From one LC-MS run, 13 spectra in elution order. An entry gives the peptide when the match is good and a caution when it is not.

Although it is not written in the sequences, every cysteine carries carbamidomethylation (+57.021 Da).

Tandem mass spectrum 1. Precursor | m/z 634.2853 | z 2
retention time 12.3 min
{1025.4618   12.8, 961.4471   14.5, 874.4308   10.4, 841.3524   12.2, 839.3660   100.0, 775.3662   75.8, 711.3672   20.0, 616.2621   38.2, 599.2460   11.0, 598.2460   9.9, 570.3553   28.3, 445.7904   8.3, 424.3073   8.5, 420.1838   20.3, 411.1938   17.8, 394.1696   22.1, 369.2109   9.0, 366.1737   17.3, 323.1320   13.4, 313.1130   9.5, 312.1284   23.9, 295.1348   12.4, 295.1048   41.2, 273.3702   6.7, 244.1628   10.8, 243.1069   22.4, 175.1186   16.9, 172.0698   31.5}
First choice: GNASVPAM(+31.99)EMTK [long shot, 25%]; GNASVPAMEM(+31.99)TK [long shot, 10%]; something unlisted [likely, 65%]
The site of the modification is ambiguous.
Observed mass: 1266.556 Da
Annotation (first sequence):
b2	172.0698
b3	243.1069
b4-H2O	312.1284
b4-NH3	313.1130
b5-H2O	411.1938
y7++	420.1838
y7	839.3660
y9	1025.4618

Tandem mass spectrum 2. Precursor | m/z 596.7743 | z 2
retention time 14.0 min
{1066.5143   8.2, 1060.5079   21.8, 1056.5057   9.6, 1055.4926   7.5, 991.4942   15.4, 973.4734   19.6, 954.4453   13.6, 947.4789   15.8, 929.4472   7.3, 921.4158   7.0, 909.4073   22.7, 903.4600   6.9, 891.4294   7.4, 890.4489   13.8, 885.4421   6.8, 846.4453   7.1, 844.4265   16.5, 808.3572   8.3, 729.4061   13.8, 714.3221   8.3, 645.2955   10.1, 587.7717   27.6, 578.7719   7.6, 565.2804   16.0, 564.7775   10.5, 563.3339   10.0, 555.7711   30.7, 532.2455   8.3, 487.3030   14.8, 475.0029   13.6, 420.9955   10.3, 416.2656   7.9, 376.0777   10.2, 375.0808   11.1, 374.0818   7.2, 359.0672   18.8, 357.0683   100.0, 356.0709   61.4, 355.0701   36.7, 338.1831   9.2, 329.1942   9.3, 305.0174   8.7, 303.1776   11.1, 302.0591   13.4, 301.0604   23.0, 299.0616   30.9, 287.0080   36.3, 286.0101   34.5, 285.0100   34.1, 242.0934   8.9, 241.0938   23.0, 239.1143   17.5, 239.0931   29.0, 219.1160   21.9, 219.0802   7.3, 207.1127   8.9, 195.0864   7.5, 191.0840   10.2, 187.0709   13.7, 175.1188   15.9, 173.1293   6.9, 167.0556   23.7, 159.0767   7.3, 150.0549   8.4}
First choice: MSEDNQALQR as its M+1 isotope [near certain, 99%]
Formula: C46H78N16O19S
Matched intensity: 16%
Bond coverage: 8 of 9
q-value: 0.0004
Observed mass: 1191.534 Da (M+1 peak)
Residues the ladder does not order: N5-Q6
Annotation:
y1	175.1188
a2	191.0840
b2	219.0802
y2	303.1776
y3	416.2656
y4	487.3030
precursor-NH3++	587.7717
y6	729.4061
y7	844.4265
y8	973.4734
y9	1060.5079

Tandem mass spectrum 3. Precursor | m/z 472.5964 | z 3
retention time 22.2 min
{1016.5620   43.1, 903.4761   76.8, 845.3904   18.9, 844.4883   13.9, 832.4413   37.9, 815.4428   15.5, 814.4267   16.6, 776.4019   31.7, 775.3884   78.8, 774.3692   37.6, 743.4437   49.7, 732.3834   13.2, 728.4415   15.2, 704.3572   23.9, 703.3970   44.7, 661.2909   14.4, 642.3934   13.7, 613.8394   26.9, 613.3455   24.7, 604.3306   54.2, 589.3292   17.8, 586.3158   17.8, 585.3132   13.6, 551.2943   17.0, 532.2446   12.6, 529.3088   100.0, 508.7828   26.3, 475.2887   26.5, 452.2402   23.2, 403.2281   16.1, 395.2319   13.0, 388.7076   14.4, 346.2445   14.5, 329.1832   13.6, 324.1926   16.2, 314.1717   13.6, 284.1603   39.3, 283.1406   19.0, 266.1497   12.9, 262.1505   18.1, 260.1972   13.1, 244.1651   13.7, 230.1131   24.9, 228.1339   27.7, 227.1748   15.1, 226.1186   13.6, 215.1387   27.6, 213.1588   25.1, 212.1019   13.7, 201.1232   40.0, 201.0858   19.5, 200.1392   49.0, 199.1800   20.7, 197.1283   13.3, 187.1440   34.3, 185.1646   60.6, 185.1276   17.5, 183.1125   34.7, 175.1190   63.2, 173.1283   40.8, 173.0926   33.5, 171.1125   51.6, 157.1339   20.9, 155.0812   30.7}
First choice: ATQVLAEVEEAKK [near certain, 99%]
Formula: C61H106N16O22
Mass error: +0.4 ppm
Matched intensity: 30%
Bond coverage: 8 of 12
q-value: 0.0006
Observed mass: 1414.767 Da
Termini: one end was not made by the enzyme
Residues the ladder does not order: A1-T2, Q3-V4, A11-K13
Annotation:
b2-H2O	155.0812
b2	173.0926
b3-H2O	283.1406
int(LAE)	314.1717
int(TQV)	329.1832
y3	346.2445
y8++	452.2402
y4	475.2887
y9++	508.7828
y5-H2O	586.3158
y5	604.3306
y11-H2O++	613.3455
y11-NH3++	613.8394
y6	703.3970
y7-H2O	814.4267
y7	832.4413
y8	903.4761
y9	1016.5620

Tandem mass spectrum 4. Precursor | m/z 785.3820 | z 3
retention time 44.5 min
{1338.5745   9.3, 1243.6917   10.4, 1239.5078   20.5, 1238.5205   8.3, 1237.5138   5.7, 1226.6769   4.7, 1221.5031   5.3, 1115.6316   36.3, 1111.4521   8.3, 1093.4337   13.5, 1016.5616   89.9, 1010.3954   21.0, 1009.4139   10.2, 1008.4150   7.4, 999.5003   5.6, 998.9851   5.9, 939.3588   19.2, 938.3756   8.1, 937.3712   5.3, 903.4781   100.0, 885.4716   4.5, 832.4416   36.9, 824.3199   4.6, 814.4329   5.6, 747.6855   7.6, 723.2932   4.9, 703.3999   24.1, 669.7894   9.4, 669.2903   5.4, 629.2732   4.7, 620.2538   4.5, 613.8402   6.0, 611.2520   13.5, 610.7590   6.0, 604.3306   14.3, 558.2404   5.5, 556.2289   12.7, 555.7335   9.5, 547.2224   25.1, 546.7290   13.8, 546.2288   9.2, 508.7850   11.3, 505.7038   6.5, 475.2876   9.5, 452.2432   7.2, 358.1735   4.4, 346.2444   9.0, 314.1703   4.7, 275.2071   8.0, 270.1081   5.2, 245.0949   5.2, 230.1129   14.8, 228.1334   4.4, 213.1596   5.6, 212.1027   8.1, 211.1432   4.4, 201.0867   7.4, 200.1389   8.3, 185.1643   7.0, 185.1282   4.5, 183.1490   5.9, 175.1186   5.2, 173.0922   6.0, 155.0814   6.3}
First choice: unassigned
Observed mass: 2353.124 Da

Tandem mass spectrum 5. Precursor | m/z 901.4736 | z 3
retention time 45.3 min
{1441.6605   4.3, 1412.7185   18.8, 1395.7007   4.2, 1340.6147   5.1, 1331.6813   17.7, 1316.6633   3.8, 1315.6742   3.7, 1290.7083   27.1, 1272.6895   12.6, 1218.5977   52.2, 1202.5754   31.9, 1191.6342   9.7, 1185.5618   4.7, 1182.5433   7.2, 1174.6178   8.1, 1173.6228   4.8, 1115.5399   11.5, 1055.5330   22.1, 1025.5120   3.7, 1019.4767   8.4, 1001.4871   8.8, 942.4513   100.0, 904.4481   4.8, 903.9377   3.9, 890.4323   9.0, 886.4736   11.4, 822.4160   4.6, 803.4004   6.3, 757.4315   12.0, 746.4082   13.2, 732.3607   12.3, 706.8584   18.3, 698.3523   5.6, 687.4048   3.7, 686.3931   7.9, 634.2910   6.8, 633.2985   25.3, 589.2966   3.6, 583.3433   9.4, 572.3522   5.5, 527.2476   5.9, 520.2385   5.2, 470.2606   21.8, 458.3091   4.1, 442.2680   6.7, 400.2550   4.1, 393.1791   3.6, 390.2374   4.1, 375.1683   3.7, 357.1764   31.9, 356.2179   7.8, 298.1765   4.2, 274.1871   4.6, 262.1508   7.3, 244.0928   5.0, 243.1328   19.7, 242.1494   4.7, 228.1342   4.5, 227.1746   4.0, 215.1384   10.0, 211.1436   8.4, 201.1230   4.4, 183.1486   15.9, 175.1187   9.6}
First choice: unassigned
Observed mass: 2701.399 Da

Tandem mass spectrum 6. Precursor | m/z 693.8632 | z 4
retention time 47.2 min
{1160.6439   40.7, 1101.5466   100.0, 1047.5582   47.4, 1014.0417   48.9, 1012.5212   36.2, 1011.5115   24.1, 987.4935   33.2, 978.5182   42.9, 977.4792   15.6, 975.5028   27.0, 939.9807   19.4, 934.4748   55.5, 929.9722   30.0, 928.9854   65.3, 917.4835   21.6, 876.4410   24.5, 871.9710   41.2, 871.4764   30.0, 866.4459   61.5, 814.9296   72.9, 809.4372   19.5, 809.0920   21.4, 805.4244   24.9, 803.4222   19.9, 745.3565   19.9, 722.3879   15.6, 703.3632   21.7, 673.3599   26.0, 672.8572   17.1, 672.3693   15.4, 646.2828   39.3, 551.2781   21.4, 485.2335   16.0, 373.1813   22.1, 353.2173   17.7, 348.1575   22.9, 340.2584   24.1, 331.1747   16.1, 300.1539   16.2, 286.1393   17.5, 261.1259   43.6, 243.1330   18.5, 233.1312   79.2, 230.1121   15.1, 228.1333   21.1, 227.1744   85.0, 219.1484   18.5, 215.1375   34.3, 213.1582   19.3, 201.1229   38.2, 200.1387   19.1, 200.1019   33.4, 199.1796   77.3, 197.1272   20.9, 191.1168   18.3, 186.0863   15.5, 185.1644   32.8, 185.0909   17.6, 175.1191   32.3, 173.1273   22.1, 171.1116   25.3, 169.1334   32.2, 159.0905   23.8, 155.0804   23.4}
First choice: M(+15.99)ISPSNVAVDIGQTLKPHEYIGMVR as its M+1 isotope [very likely, 90%]
Formula: C121H199N33O37S2
Matched intensity: 38%
Bond coverage: 11 of 24
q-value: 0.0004
Observed mass: 2771.424 Da (M+1 peak)
Residues the ladder does not order: M1-I2, P4-N6, G12-Q13, T14-K16, P17-V24
Annotation:
y1	175.1191
b2-CH4SO	197.1272
a2	233.1312
b2	261.1259
int(AVD)	286.1393
b3	348.1575
y9++	551.2781
b6	646.2828
y12++	722.3879
b7	745.3565
y14++	814.9296
b24+++	866.4459
y15++	871.4764
y15++ 13C	871.9710
y16++	928.9854
y17++	978.5182
y18++	1014.0417
y9	1101.5466

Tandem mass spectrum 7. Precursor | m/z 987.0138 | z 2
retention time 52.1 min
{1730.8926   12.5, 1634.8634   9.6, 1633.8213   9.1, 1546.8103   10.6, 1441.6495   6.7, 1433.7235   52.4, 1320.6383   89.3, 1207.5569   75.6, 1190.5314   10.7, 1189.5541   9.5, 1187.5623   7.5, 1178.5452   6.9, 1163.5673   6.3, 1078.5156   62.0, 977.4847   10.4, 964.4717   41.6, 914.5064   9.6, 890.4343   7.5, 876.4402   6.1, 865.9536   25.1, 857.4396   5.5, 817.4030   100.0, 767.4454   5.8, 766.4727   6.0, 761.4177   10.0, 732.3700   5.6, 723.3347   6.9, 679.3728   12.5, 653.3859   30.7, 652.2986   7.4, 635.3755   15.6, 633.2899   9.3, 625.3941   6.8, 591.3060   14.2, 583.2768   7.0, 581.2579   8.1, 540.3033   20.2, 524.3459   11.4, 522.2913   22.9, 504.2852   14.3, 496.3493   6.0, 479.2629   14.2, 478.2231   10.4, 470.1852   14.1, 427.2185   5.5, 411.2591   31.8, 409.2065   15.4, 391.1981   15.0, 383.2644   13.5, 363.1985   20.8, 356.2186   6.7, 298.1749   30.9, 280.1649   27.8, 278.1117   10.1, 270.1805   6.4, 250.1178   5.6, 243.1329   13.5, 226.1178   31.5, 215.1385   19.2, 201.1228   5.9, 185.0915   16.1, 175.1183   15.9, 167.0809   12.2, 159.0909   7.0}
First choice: ELP(+15.99)ALLLENFPELDTSR [likely, 70%]; something unlisted [long shot, 30%]
Observed mass: 1972.013 Da
Annotation:
y1	175.1183
int(P(+15.99)A)	185.0915
a2	215.1385
b2	243.1329
int(LP(+15.99)A)	298.1749
int(LLE)	356.2186
y3	363.1985
b4-H2O	409.2065
int(LP(+15.99)AL)	411.2591
b4	427.2185
y4	478.2231
b5-H2O	522.2913
int(P(+15.99)ALLL)	524.3459
b5	540.3033
y5	591.3060
a6	625.3941
b6-H2O	635.3755
b6	653.3859
b7	766.4727
y7	817.4030
y15-NH3++	857.4396
y15++	865.9536
y8	964.4717
y9	1078.5156
y10-H2O	1189.5541
y10-NH3	1190.5314
y10	1207.5569
y11	1320.6383
y12	1433.7235
y13	1546.8103
y15	1730.8926

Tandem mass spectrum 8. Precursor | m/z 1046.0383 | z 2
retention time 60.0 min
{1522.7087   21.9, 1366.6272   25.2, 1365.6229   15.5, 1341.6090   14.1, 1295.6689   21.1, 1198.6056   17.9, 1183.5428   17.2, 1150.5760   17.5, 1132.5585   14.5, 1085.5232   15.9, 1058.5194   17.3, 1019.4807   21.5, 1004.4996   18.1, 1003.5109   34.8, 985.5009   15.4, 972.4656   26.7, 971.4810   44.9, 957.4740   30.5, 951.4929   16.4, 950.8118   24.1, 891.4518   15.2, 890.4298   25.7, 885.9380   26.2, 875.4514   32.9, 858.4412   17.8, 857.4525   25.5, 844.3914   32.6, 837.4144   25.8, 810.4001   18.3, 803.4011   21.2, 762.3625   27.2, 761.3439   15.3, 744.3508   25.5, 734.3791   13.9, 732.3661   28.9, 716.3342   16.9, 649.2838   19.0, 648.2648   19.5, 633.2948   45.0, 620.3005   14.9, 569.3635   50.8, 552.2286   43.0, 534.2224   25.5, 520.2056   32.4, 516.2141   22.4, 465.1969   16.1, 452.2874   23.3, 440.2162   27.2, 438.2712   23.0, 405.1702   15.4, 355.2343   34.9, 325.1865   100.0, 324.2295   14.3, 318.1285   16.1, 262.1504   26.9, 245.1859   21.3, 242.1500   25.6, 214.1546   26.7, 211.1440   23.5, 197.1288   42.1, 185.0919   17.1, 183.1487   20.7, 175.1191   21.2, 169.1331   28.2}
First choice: TTDFSPILQFEQDPVQIL [near certain, 99%]
Formula: C96H147N21O31
Mass error: +2.3 ppm
Matched intensity: 42%
Bond coverage: 10 of 17
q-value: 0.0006
Observed mass: 2090.062 Da
Termini: one end was not made by the enzyme
Residues the ladder does not order: T1-D3, E11-D13, P14-Q16
Annotation:
b2-H2O	185.0919
y2	245.1859
b3	318.1285
int(PIL)	324.2295
int(PVQ)	325.1865
y3-H2O	355.2343
int(PVQI)	438.2712
int(QDPV)	440.2162
int(PILQ)	452.2874
b4	465.1969
int(FEQD)	520.2056
b5-H2O	534.2224
b5	552.2286
y5	569.3635
b6	649.2838
b7-H2O	744.3508
b7	762.3625
b8	875.4514
b9-H2O	985.5009
b9	1003.5109
b10-H2O	1132.5585
b10	1150.5760
y10-H2O	1198.6056
b13	1522.7087

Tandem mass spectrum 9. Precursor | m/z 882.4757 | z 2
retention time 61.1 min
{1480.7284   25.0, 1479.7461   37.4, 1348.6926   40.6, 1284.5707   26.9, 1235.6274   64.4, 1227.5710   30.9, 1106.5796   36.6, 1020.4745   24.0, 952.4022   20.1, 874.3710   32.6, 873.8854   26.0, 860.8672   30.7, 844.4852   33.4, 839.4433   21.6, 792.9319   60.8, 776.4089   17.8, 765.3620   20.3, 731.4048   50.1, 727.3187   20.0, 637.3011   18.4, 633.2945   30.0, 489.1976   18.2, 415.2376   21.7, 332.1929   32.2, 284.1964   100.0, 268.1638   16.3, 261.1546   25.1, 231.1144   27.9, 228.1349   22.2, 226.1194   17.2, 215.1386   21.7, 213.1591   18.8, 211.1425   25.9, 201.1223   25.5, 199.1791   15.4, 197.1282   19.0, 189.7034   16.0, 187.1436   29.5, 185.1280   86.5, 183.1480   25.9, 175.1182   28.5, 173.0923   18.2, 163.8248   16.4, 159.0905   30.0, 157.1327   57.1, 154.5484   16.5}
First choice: ALVMLEDFLSQALANK as its M+1 isotope [near certain, 99%]
Formula: C79H131N19O24S
Matched intensity: 48%
Bond coverage: 9 of 15
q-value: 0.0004
Observed mass: 1762.937 Da (M+1 peak)
Residues the ladder does not order: A1-L2, D7-F8, S10-L13, N15-K16
Annotation:
a2	157.1327
b2	185.1280
int(LS)	201.1223
int(LV)	213.1591
int(VM)	231.1144
y2	261.1546
b3	284.1964
y3	332.1929
b4	415.2376
int(MLED)	489.1976
y7	731.4048
y8	844.4852
y10	1106.5796
y11	1235.6274
y12	1348.6926
y13	1479.7461

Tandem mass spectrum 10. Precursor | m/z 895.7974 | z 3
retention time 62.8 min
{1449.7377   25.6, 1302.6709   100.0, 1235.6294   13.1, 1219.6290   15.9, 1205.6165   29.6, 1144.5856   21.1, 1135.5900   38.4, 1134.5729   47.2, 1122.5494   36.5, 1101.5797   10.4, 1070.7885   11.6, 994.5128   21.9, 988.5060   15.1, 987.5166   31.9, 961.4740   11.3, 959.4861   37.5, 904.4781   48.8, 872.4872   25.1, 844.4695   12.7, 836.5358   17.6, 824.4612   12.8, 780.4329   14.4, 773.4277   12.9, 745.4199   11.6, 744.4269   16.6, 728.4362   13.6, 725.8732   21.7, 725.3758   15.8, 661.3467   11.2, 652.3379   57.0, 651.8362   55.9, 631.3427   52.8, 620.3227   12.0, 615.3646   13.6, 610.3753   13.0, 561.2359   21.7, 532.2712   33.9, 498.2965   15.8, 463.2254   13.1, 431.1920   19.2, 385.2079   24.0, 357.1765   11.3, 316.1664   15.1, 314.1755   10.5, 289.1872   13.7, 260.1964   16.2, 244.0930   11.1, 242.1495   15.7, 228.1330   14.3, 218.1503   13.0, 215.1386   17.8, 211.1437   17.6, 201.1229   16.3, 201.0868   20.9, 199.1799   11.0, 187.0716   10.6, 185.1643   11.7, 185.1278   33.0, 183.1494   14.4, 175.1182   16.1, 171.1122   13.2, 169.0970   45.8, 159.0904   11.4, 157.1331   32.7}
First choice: AIAEIQFADYIFPAFDQIVNEAAK as its M+1 isotope [near certain, 99%]
Formula: C126H186N28O37
Matched intensity: 65%
Bond coverage: 18 of 23
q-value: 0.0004
Observed mass: 2684.370 Da (M+1 peak)
Residues the ladder does not order: A1-I2, A3-E4, Q6-F7, N20-E21, A23-K24
Annotation:
a2	157.1331
int(PA)	169.0970
b2	185.1278
int(AD)	187.0716
int(AE)	201.0868
y2-NH3	201.1229
y2	218.1503
int(IQ)	242.1495
int(DQ)	244.0930
y3	289.1872
int(FPA)	316.1664
int(DQI)	357.1765
b4	385.2079
int(PAFD)	431.1920
b5	498.2965
y5	532.2712
y6	631.3427
y12++	651.8362
y12++ 13C	652.3379
y13++	725.3758
y13++ 13C	725.8732
y7	744.4269
b7	773.4277
b8	844.4695
y8	872.4872
b9	959.4861
y9	987.5166
b10	1122.5494
y10	1134.5729
y11	1205.6165
b11	1235.6294
y12	1302.6709
y13	1449.7377

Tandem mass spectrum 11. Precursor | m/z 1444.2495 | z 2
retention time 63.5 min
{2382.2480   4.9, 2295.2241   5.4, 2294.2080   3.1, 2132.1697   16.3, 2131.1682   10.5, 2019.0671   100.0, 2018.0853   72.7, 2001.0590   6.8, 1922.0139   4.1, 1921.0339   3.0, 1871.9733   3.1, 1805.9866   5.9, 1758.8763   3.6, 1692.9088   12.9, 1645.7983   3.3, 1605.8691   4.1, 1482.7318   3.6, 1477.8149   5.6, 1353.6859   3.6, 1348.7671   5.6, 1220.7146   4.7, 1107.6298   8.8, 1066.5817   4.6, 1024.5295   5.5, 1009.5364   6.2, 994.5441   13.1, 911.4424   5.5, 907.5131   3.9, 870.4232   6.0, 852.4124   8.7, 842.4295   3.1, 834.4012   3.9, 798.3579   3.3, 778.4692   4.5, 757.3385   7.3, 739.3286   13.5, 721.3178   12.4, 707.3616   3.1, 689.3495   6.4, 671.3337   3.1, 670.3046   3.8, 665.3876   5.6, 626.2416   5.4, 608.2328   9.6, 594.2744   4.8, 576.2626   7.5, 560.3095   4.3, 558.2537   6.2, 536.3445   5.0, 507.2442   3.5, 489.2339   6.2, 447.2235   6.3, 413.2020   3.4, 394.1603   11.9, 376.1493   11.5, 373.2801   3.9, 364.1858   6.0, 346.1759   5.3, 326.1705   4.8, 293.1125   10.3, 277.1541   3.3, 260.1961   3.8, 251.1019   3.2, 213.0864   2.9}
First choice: YETLSYLPDLSQEQLLSEVE(+14.02)YLLK [long shot, 30%]; YETLSYLPDLSQEQLLSE(+14.02)VEYLLK [long shot, 25%]; something unlisted [toss-up, 45%]
The site of the modification is ambiguous.
Observed mass: 2886.484 Da
Annotation (first sequence):
int(PD)	213.0864
int(SY)	251.1019
y2	260.1961
int(YL)	277.1541
b2	293.1125
int(LPD)	326.1705
int(LSY-H2O)	346.1759
int(LSY)	364.1858
y3	373.2801
b3-H2O	376.1493
b3	394.1603
int(PDLS)	413.2020
b4-H2O	489.2339
b4	507.2442
y4	536.3445
b5-H2O	576.2626
b5	594.2744
int(PDLSQE)	670.3046
b6-H2O	739.3286
b6	757.3385
y6	778.4692
a7	842.4295
b7-H2O	852.4124
b7	870.4232
y7	907.5131
y8	994.5441
y17++	1009.5364
y9	1107.6298
y10	1220.7146
y11	1348.7671
y12	1477.8149
y13	1605.8691
y14	1692.9088
y15	1805.9866
y18	2131.1682
y18 13C	2132.1697
y19	2294.2080
y19 13C	2295.2241

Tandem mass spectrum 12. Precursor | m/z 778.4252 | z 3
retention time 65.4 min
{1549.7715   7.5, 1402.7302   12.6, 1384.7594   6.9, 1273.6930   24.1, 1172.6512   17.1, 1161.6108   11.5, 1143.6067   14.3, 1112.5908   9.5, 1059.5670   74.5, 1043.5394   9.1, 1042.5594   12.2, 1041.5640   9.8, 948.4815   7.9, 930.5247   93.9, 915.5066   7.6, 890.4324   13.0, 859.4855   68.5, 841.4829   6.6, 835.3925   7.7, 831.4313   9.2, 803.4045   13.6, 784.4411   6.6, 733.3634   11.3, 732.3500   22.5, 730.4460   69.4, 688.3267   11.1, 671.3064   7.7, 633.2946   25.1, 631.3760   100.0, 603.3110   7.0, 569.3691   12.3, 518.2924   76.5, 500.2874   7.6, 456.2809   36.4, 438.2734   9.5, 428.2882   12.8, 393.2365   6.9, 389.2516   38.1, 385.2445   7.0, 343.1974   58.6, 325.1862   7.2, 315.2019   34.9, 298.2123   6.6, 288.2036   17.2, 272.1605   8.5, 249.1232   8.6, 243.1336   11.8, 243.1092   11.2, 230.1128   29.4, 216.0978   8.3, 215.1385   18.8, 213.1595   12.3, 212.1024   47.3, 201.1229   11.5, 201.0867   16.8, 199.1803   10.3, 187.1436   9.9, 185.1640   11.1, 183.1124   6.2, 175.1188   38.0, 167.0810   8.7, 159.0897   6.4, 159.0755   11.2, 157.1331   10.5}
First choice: ASAIILNTFETLEAEVLE(+14.02)SLR [toss-up, 40%]; something unlisted [toss-up, 60%]
Observed mass: 2332.254 Da
Annotation:
b2	159.0755
y1	175.1188
int(SL-H2O)	183.1124
int(VL-CO)	185.1640
int(TL-CO)	187.1436
int(EA)	201.0867
int(SL)	201.1229
b3-H2O	212.1024
int(VL)	213.1595
int(TL)	215.1385
int(NT)	216.0978
b3	230.1128
int(LE)	243.1336
int(TF)	249.1232
int(SAI)	272.1605
y2	288.2036
int(AII)	298.2123
a4	315.2019
b4-H2O	325.1862
b4	343.1974
int(SAII)	385.2445
a5	428.2882
b5-H2O	438.2734
b5	456.2809
y4-H2O	500.2874
y4	518.2924
b6	569.3691
y5	631.3760
y6	730.4460
y7-H2O	841.4829
y7	859.4855
y8	930.5247
y9-H2O	1041.5640
b10-H2O	1042.5594
b10-NH3	1043.5394
y9	1059.5670
b11-H2O	1143.6067
b11	1161.6108
y10	1172.6512
y11	1273.6930
y12	1402.7302

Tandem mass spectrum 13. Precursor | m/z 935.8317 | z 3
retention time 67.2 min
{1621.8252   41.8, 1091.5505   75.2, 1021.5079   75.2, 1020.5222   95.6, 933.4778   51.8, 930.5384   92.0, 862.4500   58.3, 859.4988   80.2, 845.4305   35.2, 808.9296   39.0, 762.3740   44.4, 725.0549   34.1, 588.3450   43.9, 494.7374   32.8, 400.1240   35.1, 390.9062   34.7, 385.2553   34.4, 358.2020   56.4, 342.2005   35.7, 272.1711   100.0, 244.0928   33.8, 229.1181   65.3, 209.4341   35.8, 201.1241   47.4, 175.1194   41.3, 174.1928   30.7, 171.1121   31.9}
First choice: DIIAQIVSASIAGDMILASAYANELPR as its M+3 isotope [very likely, 90%]
Formula: C123H204N32O40S
Matched intensity: 49%
Bond coverage: 9 of 26
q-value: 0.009
Observed mass: 2804.473 Da (M+3 peak)
Residues the ladder does not order: D1-I2, A4-L17, Y21-E24
Annotation:
y1	175.1194
a2	201.1241
b2	229.1181
int(NE)	244.0928
y2	272.1711
b3	342.2005
y3	385.2553
y7-NH3	845.4305
y7	862.4500
y8	933.4778
y9	1020.5222
y10	1091.5505

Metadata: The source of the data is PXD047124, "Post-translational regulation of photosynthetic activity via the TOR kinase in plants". The sample was taken from Nicotiana benthamiana. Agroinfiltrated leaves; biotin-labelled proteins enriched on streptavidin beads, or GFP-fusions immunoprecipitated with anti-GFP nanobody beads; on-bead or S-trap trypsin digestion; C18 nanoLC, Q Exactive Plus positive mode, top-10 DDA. Recorded for this sample: material: leaf; treatment: biotin labelling; time: 2 h; extract: streptavidin enrichment of biotinylated proteins. The proteins had been digested by trypsin. Fragmentation mode: HCD.